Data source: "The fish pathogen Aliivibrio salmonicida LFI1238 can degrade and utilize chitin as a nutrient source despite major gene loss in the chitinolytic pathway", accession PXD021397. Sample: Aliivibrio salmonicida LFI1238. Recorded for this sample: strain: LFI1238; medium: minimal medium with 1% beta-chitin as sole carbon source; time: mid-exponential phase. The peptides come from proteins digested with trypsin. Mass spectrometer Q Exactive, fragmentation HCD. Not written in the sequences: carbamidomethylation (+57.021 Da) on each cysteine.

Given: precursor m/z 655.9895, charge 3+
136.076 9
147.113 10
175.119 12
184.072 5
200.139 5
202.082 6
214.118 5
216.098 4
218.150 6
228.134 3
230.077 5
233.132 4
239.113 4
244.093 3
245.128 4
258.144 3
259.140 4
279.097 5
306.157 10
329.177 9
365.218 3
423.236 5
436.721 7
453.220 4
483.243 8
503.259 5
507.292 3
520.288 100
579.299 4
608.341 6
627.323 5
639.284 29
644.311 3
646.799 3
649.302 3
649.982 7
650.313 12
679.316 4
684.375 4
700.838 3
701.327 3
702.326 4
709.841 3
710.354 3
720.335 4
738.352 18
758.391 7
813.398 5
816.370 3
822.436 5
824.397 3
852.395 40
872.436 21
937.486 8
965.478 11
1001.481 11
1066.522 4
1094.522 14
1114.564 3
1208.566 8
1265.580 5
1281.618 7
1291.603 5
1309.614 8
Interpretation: [Gln->pyro-Glu]-QANRGEVNLENTHPFTR
How sure: confident, 99%
PTMs: cyclisation to pyroglutamate on the N-terminus | Formula: C83H128N28O28 | Monoisotopic mass: 1964.9453 Da | Intensity explained: 76% | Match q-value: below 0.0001 | Protein: Amidotransferase (VSAL_I2392, B6EJU5) | Protein positions: 80-96 | Taxon: Aliivibrio salmonicida | Neutral mass: 1964.947 Da
Ions assigned: y1 = 175.119, internal NL-CO = 200.139, internal VN = 214.118, internal NT = 216.098, internal NL = 228.134, internal TH = 239.113, internal EN = 244.093, internal PF = 245.128, y2-NH3 = 259.140, y5++ = 329.177, y3 = 423.236, y7++ = 436.721, b4 = 453.220, b9++ = 483.243, y4-NH3 = 503.259, y4 = 520.288, b6 = 639.284, b12-NH3++ = 646.799, prec-H2O+++ = 649.982, prec-NH3+++ = 650.313, a7 = 710.354, b7-H2O = 720.335, b7 = 738.352, y6 = 758.391, a8 = 824.397, b8 = 852.395, y7 = 872.436, a9 = 937.486, b9 = 965.478, y8 = 1001.481, a10 = 1066.522, b10 = 1094.522, y9 = 1114.564, b11 = 1208.566, a12 = 1281.618, b12-H2O = 1291.603, b12 = 1309.614